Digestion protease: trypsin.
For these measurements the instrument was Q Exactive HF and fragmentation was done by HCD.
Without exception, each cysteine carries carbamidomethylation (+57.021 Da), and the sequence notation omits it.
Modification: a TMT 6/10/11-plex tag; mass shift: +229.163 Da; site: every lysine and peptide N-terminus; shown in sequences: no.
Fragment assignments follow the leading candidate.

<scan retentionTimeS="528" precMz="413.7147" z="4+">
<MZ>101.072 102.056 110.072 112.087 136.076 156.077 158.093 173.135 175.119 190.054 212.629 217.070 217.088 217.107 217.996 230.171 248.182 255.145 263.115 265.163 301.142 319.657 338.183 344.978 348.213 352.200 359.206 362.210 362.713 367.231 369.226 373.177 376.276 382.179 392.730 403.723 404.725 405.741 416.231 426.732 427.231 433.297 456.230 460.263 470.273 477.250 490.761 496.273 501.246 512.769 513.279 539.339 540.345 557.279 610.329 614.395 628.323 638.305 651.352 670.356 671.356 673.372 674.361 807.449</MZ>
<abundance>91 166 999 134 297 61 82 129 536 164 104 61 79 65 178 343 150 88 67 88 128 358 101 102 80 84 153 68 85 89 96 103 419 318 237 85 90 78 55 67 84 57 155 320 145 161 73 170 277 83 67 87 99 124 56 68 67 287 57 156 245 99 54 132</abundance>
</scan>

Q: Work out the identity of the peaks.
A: y1 = 175.119 | y4 = 456.230 | y5 = 557.279 | y6 = 628.323 | b2 = 496.273 | b6++ = 477.250 | b7++ = 512.769 | y1-NH3 = 158.093 | y3-NH3 = 382.179 | y12-H2O++ = 638.305 | b5-H2O++ = 403.723 | internal HLT = 352.200 | imm. E = 102.056 | imm. H = 110.072 | imm. R-NH3 = 112.087 | whole tag = 230.171

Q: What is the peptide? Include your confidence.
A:
  EHLTNEAATGSHR (confidence 0.99)